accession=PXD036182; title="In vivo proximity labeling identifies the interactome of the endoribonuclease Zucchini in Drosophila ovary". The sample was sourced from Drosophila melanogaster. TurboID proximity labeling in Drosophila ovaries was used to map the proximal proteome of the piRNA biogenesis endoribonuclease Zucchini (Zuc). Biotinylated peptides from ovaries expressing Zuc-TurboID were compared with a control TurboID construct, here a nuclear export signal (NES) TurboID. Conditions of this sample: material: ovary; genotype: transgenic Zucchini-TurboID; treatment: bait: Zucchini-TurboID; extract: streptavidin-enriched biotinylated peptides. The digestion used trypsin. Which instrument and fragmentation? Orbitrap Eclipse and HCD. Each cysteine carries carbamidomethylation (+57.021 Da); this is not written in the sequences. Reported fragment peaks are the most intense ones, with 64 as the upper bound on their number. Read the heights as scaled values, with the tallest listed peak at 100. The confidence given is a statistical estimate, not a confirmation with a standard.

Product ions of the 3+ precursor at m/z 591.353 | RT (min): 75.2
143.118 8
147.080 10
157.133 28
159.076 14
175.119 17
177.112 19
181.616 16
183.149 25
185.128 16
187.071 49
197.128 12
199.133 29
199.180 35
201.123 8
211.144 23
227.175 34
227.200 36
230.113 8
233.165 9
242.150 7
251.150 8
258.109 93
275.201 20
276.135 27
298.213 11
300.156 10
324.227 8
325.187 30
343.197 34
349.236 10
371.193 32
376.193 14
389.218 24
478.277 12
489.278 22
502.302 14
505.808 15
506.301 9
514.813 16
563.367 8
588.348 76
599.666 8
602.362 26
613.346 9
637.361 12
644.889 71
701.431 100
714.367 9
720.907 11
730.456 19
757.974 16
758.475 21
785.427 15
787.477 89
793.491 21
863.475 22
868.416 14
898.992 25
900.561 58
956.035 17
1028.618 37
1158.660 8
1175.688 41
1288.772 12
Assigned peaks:
int(AI-CO)	157.133
a2	159.076
y1	175.119
int(AI)	185.128
b2	187.071
int(II-CO)	199.180
int(II)	227.175
a3	230.113
int(QL)	242.150
b3	258.109
int(FQ)	276.135
int(AII)	298.213
int(DAI)	300.156
a4	343.197
b4	371.193
y3	376.193
int(IFQ)	389.218
y4	489.278
int(IIFQ)	502.302
y9-H2O++	505.808
y9-NH3++	506.301
y9++	514.813
y10++	588.348
y5	602.362
y11++	644.889
y12++	701.431
y6	730.456
y13++	757.974
y13++ M+1	758.475
y7	787.477
y14++	793.491
y8	900.561
y9	1028.618
y10-NH3	1158.660
y10	1175.688
y11	1288.772
Top hit: ADAIIIFQLGKILNSR
Confidence in the match: 99%
Modified residues: none | Elemental formula: C81H138N22O22 | Intensity explained: 72% | Source protein: E3 SUMO-protein ligase RanBP2 (Nup358, A0A0B4K7J2) | Organism: Drosophila melanogaster | Observed mass: 1771.037 Da